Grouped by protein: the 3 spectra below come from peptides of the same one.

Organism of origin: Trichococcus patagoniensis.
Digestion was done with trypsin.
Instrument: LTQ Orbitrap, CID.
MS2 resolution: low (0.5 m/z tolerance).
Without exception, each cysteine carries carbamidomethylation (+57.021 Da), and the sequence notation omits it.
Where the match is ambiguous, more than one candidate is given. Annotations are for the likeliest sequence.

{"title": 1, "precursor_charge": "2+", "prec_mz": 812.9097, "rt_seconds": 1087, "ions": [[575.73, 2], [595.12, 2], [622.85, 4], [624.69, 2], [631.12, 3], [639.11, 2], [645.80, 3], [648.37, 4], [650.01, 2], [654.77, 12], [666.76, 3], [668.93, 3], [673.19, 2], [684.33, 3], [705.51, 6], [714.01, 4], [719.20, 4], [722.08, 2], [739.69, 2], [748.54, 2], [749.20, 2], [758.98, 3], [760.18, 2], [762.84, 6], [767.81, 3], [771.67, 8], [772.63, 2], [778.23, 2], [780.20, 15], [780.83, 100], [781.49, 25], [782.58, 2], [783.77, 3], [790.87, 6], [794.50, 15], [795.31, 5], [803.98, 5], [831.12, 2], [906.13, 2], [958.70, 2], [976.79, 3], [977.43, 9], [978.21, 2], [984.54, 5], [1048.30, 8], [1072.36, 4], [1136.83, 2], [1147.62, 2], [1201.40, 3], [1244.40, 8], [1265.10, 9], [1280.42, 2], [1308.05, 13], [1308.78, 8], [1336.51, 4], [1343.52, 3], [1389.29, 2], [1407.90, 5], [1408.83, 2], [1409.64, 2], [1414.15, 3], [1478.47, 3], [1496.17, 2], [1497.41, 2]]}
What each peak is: {"b6": 648.37, "y13(2+)": 654.77, "b7": 719.20, "y10": 977.43, "y11": 1048.30, "y13": 1308.78, "b13": 1336.51}
Proposed peptide: KSTPYAAQM(+15.99)AAEAAAK - 99%

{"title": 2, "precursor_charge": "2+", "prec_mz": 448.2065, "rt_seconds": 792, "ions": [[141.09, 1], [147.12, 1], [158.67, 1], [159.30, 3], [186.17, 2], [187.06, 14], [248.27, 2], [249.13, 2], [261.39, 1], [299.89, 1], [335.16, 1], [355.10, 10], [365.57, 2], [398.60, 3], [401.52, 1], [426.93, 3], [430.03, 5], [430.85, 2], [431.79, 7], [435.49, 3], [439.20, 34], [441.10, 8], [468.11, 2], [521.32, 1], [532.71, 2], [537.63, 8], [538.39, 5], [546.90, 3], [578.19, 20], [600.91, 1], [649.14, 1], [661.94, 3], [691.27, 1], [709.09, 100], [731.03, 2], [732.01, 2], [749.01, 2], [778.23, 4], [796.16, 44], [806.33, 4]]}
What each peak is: {"b2": 187.06, "y6(2+)": 355.10, "y7(2+)": 398.60, "b4-NH3": 430.03, "precursor-H2O(2+)": 439.20, "y5": 578.19, "y6": 709.09, "b7-NH3": 732.01, "b7": 749.01, "y7-H2O": 778.23, "y7": 796.16}
Proposed peptide: VSMENGMK - 99%

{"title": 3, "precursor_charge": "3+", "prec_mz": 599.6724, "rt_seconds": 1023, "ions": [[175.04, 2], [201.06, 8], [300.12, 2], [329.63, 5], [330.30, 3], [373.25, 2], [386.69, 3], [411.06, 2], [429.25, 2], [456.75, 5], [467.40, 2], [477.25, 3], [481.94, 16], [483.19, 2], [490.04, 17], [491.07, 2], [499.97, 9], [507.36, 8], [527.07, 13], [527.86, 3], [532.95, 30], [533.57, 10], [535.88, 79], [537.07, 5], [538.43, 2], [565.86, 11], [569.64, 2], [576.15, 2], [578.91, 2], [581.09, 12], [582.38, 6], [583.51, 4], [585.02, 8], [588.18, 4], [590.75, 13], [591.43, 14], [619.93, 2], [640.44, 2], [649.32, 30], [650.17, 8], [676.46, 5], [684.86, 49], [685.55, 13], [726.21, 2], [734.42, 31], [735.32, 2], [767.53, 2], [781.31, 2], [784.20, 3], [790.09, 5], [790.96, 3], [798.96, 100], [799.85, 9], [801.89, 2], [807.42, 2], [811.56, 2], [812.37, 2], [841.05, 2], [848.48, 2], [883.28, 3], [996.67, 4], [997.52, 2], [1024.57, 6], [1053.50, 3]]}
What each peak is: {"y1": 175.04, "b2": 201.06, "b3": 330.30, "b4": 429.25, "y15(3+)": 490.04, "y10(2+)": 507.36, "y11-H2O(2+) or y16-H2O(3+)": 527.07, "b12-H2O(2+) or y16(3+)": 532.95, "y11(2+)": 535.88, "y12-H2O(2+)": 590.75, "b13(2+)": 619.93, "y13(2+)": 649.32, "y14(2+) or b14(2+)": 684.86, "y15(2+)": 734.42, "y16(2+)": 798.96, "y17(2+)": 848.48}
Proposed peptide: TVEVAVKGPGSGREAAIR - 99%

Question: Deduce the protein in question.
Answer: Small ribosomal subunit protein uS11 (rpsK, A0A2T5IP70).

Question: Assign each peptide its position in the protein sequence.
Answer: KSTPYAAQMAAEAAAK (56-71), VSMENGMK (72-79), TVEVAVKGPGSGREAAIR (80-97).

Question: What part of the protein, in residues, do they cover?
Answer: 42 of 128 residues, which is 33%.